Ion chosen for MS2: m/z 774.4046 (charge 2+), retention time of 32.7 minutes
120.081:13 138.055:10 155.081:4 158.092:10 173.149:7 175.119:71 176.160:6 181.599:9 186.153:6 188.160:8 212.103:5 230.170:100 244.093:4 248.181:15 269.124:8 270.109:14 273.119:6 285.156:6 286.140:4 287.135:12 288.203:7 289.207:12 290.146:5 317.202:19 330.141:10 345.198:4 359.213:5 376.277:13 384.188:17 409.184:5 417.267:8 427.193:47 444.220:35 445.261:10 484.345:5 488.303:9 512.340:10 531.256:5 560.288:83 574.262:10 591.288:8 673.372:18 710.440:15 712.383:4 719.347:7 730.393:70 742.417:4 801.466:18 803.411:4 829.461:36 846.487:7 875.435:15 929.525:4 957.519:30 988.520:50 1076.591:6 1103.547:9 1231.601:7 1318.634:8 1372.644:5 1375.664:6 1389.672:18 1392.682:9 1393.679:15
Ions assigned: y1 175.119; y2 290.146; y4 444.220; y5 591.288; y6 719.347; y8 875.435; y9 988.520; y10 1103.547; y11 1231.601; b1 317.202; b2 445.261; b3 560.288; b4 673.372; b5 730.393; b6 829.461; b7 957.519; y1-17 158.092; y2-17 273.119; y3-17 330.141; y4-17 427.193; y5-17 574.262; b5-18 712.383; a1 289.207; a2 417.267; a6 801.466; a7 929.525; internal PG 155.081; internal QD 244.093; internal PGD 270.109; internal GVQ 285.156; internal DLG 286.140; immonium F 120.081; whole tag 230.170
Match: [TMT6plex]-SQDLGVQFPGDR, 99%
Modifications: a TMT 6/10/11-plex tag on the N-terminus
Chemical formula: C64[13C]4H107N18[15N]O22
Monoisotopic mass: 1546.7943 Da
Share of listed intensity explained: 74%
Bonds covered: 10 of 11
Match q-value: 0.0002
Species: Rattus norvegicus
Neutral mass: 1546.795 Da

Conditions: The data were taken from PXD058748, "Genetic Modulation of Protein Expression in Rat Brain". This one is from Rattus norvegicus. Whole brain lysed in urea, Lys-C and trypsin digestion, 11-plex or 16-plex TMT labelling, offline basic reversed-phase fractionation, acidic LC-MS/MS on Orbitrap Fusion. Conditions of this sample: material: whole brain. Protease for the digest: trypsin. Setup: Orbitrap Fusion, HCD.